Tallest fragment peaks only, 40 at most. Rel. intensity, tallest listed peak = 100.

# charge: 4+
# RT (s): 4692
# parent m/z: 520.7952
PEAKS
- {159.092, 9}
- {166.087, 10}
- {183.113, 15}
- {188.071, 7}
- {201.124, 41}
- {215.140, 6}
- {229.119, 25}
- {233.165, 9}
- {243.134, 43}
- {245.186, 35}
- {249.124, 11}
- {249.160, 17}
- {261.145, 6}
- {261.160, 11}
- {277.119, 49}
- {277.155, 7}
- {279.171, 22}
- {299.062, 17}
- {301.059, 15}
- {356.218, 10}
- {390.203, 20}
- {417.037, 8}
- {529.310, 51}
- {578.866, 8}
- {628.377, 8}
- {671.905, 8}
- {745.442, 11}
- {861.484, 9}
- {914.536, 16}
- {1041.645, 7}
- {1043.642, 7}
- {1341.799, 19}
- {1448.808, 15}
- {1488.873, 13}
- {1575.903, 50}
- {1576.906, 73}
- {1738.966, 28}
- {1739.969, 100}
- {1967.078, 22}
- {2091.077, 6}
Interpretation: LDIYSFWLKSAKVPERK 99%
Modified residues: none
Chemical formula: C99H154N24O25
Precursor mass error: -0.0 ppm
Explained intensity: 42%
Bond coverage: 9 of 16
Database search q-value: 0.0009
Protein: Nucleolar and coiled-body phosphoprotein 1 (NOLC1, Q14978)
Location: 51-67
Species: Homo sapiens
Precursor neutral mass: 2079.152 Da
Order not fixed by the main ion series: W7-K9, S10-K12, P14-K17
Peak assignments: y4+ = 529.310; y5+ = 628.377; y8+ = 914.536; y11+ = 1341.799; y12+ = 1488.873; y13+ = 1575.903; y14+ = 1738.966; y16+ = 1967.078; b2+ = 229.119; a2+ = 201.124; Imm-W = 159.092; y13+ M+1 = 1576.906

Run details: The biological source of the sample is Homo sapiens. Protease digestion: not performed. The instrument was Q Exactive HF.